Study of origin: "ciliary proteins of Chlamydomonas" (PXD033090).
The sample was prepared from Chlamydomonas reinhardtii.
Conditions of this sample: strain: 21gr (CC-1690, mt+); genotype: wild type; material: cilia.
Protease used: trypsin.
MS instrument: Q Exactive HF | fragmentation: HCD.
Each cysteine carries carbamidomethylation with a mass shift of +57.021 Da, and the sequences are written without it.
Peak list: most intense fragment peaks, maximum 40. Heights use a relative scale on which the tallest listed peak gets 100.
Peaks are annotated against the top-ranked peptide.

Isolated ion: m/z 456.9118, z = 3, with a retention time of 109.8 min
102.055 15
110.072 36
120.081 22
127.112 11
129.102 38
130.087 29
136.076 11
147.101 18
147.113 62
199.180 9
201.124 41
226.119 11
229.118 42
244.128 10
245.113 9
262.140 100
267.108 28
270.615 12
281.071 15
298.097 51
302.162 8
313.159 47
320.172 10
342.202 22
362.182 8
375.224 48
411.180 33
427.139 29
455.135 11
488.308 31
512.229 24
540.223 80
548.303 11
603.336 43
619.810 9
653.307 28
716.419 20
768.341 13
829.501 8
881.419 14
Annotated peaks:
mz,ion
147.113,y1
262.140,y2
375.224,y3
488.308,y4
603.336,y5
716.419,y6
829.501,y7
548.303,y9 2+
411.180,b3
540.223,b4
270.615,b4 2+
653.307,b5
881.419,b7
129.102,y1-H2O
130.087,y1-NH3
244.128,y2-H2O
245.113,y2-NH3
619.810,y10-NH3 2+
512.229,a4
201.124,LD-CO internal
229.118,LD internal
267.108,HE internal
298.097,CH internal
342.202,ILD internal
427.139,CHE internal
102.055,immonium E
110.072,immonium H
Leading candidate: ICHEILDLLDK - 99%
PTMs: only the fixed ones
Formula: C60H101N15O19S
Mass error: +1.2 ppm
Intensity explained: 82%
Bond coverage: 9 of 10
Protein: 14-3-3-like protein (erb14, Q7X7A7)
Residues: 101-111
Neutral mass: 1367.714 Da
Stretches of unproven order: I1-C2